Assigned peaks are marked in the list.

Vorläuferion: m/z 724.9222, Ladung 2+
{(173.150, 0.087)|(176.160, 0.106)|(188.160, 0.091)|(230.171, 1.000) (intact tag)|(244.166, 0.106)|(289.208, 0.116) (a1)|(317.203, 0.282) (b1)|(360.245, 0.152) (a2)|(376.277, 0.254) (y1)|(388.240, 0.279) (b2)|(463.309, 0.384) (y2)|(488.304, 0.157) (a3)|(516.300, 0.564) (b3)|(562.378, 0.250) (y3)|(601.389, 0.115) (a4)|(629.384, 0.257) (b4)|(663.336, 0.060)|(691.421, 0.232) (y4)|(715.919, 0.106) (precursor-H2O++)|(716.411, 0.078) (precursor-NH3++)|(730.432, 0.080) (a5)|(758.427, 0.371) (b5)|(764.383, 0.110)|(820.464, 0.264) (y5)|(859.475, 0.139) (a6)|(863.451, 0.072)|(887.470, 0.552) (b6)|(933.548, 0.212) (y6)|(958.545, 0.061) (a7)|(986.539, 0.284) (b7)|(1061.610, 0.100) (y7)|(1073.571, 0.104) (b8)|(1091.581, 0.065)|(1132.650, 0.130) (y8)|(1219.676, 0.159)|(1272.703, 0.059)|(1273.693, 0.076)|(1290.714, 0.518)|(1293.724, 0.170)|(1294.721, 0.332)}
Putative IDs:
1. (+229.16)-SAQLEEVSK(+229.16) [99%]
PTMs: a TMT 6/10/11-plex tag on the N-terminus and a TMT 6/10/11-plex tag on K9 | Chemical formula: C57[13C]8H111N13[15N]2O21 | Calculated mass: 1447.8288 Da | Precursor error: +0.7 ppm | Order taken from the database: none

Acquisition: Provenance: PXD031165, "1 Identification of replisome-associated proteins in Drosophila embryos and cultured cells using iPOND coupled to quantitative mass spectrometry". The sample comes from Drosophila melanogaster. Peptides were produced with trypsin as the protease. MS2 fragmentation method: HCD.